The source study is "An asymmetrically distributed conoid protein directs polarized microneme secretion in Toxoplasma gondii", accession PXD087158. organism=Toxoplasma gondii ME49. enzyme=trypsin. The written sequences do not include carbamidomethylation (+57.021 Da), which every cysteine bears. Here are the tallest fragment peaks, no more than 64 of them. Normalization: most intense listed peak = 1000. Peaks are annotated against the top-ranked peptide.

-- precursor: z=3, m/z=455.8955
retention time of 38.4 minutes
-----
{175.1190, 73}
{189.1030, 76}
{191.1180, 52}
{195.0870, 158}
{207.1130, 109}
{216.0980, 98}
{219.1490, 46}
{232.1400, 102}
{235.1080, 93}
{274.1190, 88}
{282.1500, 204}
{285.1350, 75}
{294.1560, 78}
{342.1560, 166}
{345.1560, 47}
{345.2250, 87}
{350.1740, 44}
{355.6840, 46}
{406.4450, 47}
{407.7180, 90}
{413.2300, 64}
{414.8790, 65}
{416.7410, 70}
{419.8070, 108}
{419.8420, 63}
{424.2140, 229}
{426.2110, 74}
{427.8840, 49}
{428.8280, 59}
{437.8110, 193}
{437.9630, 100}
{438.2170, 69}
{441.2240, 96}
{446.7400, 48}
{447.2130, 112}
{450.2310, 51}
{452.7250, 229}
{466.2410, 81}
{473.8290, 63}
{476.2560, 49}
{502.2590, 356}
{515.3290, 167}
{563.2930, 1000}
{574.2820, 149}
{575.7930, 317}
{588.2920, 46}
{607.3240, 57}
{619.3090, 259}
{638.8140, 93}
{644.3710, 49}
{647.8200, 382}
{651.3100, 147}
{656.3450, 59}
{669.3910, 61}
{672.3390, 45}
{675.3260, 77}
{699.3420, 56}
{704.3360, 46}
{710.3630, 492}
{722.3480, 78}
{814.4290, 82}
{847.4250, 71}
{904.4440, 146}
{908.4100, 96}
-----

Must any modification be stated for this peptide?
None.

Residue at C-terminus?
Arginine (R)

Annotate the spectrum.
| m/z | ion |
|---|---|
| 175.1190 | y1 +R |
| 232.1400 | y2 +G |
| 466.2410 | y4 +YA |
| 563.2930 | y5 +P |
| 282.1500 | y5²⁺ |
| 710.3630 | y6 +F |
| 355.6840 | y6²⁺ |
| 847.4250 | y7 +H |
| 424.2140 | y7²⁺ |
| 904.4440 | y8 +G |
| 452.7250 | y8²⁺ |
| 502.2590 | y9²⁺ +V |
| 575.7930 | y10²⁺ +F |
| 619.3090 | y11²⁺ +S |
| 647.8200 | y12²⁺ +G |
| 216.0980 | b3 +AGS |
| 638.8140 | y12-H2O²⁺ |
| 345.1560 | b4-H2O |
| 195.0870 | GH internal |
| 207.1130 | SF-CO internal |
| 235.1080 | SF internal |
| 285.1350 | HF internal |
| 294.1560 | VGH internal |
| 342.1560 | GHF internal |
| 441.2240 | FVGH internal |

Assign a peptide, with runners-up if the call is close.
1. AGSFVGHFPYAGR (99%)